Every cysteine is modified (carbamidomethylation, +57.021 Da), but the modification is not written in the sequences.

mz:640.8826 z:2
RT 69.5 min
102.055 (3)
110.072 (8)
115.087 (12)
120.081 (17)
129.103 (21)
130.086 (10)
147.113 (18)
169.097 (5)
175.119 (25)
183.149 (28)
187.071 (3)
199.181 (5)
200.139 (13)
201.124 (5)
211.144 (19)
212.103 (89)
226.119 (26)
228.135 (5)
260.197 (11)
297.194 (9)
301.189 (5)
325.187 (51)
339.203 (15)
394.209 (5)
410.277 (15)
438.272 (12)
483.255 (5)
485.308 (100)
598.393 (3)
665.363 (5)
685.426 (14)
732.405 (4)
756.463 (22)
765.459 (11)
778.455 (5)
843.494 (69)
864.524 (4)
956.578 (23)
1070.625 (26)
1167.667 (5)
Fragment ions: 129.103 -> y1-H2O, 130.086 -> y1-NH3, 147.113 -> y1, 183.149 -> a2, 200.139 -> internal NI-CO, 201.124 -> internal IS, 211.144 -> b2, 212.103 -> internal PN, 226.119 -> internal PQ, 228.135 -> internal NI, 260.197 -> y2, 297.194 -> a3, 325.187 -> b3, 339.203 -> internal IPQ, 410.277 -> a4, 438.272 -> b4, 483.255 -> internal PNISA, 485.308 -> y4, 598.393 -> y5, 665.363 -> b7-H2O, 685.426 -> y6, 756.463 -> y7, 843.494 -> y8, 956.578 -> y9, 1070.625 -> y10, 1167.667 -> y11
Peptide: LPNISASIPQLK
ID confidence: high
Error: +0.5 ppm
Bond coverage: 10 of 11
Precursor neutral mass: 1279.751 Da
Residues whose order the peaks leave open: P9-Q10

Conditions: The sample was taken from Microbacterium sp. Recorded for this sample: strain: HG3. Protease: trypsin. MS instrument: Q Exactive HF.